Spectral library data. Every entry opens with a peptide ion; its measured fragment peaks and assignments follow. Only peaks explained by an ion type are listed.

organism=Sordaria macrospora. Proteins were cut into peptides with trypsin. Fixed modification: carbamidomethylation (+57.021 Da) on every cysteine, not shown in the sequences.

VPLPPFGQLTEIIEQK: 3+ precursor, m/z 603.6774
129.102 150 y1-H2O
169.134 85 a2
183.149 178 int. PL-CO
186.087 152 int. GQ
197.128 423 b2
203.102 125 int. TE-CO
211.144 83 int. PL
231.097 290 int. TE
243.134 121 int. EI
257.160 176 y2-H2O
258.145 315 y2-NH3
275.170 241 y2
342.182 106 int. PPF
344.182 339 int. LTE
386.202 502 y3-H2O
404.212 241 y3
504.314 147 b5
517.298 598 y4
527.256 275 int. PPFGQ
630.387 407 y5
651.383 303 b6
708.404 222 b7
759.423 567 y6
836.469 999 b8
860.465 742 y7
949.542 148 b9
1033.575 84 b10-NH3
1481.787 550 y13-H2O
Conf.: confident

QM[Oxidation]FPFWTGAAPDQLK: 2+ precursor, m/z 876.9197
129.102 328 y1-H2O
159.091 200 Imm-W
217.134 315 int. FP-CO
245.129 193 int. FP
258.091 208 b2-H2O
259.075 371 b2-NH3
276.102 409 b2
341.147 173 int. PDQ
359.171 191 b3-CH4SO
406.143 300 b3-NH3
423.169 178 b3
600.333 857 y5
650.269 183 b5-NH3
671.376 363 y6
799.432 613 y8
867.911 380 parent-H2O++
900.481 847 y9
1086.555 529 y10
1135.497 200 b10-H2O
1233.621 200 y11
1330.687 999 y12
1477.739 242 y13
Conf.: fairly confident

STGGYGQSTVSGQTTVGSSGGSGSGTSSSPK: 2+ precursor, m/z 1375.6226
244.166 108 y2
331.197 55 y3
418.229 38 y4
466.190 37 b5
505.267 69 y5
633.261 57 b7-H2O
651.275 45 b7
663.333 67 y7
807.384 88 y9
821.331 47 b9-H2O
894.412 81 y10
920.409 100 b10-H2O
938.415 34 b10
951.442 56 y11
1008.457 229 y12
1095.488 232 y13
1182.522 136 y14
1192.506 41 b13-H2O
1210.513 37 b13
1221.522 79 y15-H2O
1239.545 999 y15
1338.609 226 y16
1439.658 246 y17
1493.662 65 b16-H2O
1540.704 232 y18
1725.796 118 y20
1726.788 155 y20 13C
1795.792 82 y21-NH3
1812.833 232 y21
1911.878 126 y22
2012.900 113 y23
2099.960 134 y24
Conf.: confident